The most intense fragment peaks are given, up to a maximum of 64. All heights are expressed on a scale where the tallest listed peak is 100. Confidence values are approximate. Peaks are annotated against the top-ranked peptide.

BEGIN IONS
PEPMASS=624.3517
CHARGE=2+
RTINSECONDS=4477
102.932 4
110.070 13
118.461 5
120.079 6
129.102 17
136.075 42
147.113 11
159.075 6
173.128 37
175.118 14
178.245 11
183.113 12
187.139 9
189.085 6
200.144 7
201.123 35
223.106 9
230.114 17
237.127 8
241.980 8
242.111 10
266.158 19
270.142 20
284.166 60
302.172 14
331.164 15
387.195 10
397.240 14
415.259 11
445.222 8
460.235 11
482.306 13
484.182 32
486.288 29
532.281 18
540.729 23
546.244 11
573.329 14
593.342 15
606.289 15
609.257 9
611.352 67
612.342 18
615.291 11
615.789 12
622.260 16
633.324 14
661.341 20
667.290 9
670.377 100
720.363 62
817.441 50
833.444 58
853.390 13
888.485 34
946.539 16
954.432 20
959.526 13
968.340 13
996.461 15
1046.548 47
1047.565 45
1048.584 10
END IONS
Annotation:
| m/z | ion |
|---|---|
| 175.118 | y1 +R |
| 532.281 | y5 |
| 633.324 | y6 +T |
| 720.363 | y7 +S |
| 833.444 | y8 +L |
| 946.539 | y9 +I |
| 1047.565 | y10 +T |
| 201.123 | b2 +IS |
| 302.172 | b3 +T |
| 415.259 | b4 +I |
| 959.526 | b10 |
| 183.113 | b2-18 |
| 284.166 | b3-18 |
| 397.240 | b4-18 |
| 173.128 | a2 |
Peptide: ISTILSTSVGNR
Confidence in the match: 99%
Competing matches: none close
Calculated mass: 1246.6881 Da; Mass error: +0.6 ppm; Order taken from the database: I1-S2, S8-G10

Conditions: The sample: organism: Saccharomyces cerevisiae. Digested with trypsin. Fragmentation technique: HCD.